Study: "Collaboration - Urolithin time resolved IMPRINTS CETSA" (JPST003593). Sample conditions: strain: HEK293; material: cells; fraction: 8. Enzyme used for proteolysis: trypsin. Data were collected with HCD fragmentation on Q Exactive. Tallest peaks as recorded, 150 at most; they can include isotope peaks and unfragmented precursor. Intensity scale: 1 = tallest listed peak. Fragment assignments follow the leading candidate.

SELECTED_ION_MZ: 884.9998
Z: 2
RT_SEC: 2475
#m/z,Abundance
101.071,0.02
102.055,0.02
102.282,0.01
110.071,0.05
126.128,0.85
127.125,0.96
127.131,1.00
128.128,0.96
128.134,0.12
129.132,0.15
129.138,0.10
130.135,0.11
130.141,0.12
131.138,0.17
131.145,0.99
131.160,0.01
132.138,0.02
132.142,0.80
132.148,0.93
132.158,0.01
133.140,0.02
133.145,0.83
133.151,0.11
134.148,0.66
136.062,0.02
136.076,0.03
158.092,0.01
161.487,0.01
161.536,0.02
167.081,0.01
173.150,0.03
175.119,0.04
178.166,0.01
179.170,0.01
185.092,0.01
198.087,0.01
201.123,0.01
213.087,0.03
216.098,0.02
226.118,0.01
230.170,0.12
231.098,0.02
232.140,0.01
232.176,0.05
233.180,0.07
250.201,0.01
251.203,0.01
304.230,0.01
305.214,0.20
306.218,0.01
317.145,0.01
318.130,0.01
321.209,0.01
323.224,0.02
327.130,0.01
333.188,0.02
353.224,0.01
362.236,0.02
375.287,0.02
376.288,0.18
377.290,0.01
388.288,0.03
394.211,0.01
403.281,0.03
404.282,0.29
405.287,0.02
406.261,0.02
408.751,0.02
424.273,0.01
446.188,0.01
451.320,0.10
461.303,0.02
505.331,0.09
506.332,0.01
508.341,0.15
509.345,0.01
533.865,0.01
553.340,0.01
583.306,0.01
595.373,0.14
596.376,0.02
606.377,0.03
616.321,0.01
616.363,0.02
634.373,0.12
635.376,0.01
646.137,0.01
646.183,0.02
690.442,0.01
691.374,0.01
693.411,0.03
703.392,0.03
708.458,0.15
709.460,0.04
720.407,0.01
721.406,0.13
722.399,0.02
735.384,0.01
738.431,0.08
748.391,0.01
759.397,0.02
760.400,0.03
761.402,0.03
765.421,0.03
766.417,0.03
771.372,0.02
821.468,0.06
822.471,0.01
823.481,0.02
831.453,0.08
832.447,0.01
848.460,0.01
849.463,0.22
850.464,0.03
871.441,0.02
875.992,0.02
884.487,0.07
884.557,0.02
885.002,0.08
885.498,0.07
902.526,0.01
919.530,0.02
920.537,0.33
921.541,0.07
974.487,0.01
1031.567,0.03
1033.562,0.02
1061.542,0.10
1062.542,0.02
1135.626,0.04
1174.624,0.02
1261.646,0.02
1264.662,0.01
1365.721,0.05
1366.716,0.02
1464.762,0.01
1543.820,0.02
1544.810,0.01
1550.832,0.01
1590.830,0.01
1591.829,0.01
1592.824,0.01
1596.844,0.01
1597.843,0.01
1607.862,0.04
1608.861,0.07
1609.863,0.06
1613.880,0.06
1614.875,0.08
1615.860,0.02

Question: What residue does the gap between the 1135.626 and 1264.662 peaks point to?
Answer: It works out to 129.036, which fits glutamate (E) (residue mass 129.043).

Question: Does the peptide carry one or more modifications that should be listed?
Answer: Yes, a TMTpro tag on the N-terminus and a TMTpro tag on K11.

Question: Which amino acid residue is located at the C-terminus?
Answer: Lysine (K).

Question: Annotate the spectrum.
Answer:
101.071 → imm(Q)
102.055 → imm(E)
126.128 → reporter ion
127.125 → reporter ion
127.131 → reporter ion
128.128 → reporter ion
128.134 → reporter ion
129.132 → reporter ion
129.138 → reporter ion
130.135 → reporter ion
130.141 → reporter ion
131.138 → reporter ion
131.145 → reporter ion
132.138 → reporter ion
132.142 → reporter ion
132.148 → reporter ion
133.140 → reporter ion
133.145 → reporter ion
133.151 → reporter ion
134.148 → reporter ion
185.092 → internal PD-CO
198.087 → internal SQ-H2O
201.123 → internal LS
213.087 → internal PD
216.098 → internal SQ
226.118 → internal QP
231.098 → internal TE
305.214 → cleaved tag
306.218 → cleaved tag iso1
318.130 → internal TES
376.288 → a1
377.290 → a1 iso1
404.282 → b1
405.287 → b1 iso1
446.188 → internal TESQ
451.320 → y1
505.331 → b2
506.332 → b2 iso1
508.341 → y2
509.345 → y2 iso1
595.373 → y3
596.376 → y3 iso1
606.377 → a3
616.363 → b3-H2O
634.373 → b3
635.376 → b3 iso1
690.442 → y4-H2O
693.411 → a4
703.392 → b4-H2O
708.458 → y4
709.460 → y4 iso1
721.406 → b4
821.468 → a5
822.471 → a5 iso1
823.481 → y5
831.453 → b5-H2O
849.463 → b5
850.464 → b5 iso1
875.992 → p-H2O++
885.002 → p++
885.498 → p++ iso1
902.526 → y6-H2O
920.537 → y6
921.541 → y6 iso1
1031.567 → y7-NH3
1061.542 → b7
1062.542 → b7 iso1
1135.626 → y8
1174.624 → b8
1264.662 → y9
1365.721 → y10
1366.716 → y10 iso1

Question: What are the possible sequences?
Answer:
  (+304.21)-VTESQPDLSGK(+304.21), firm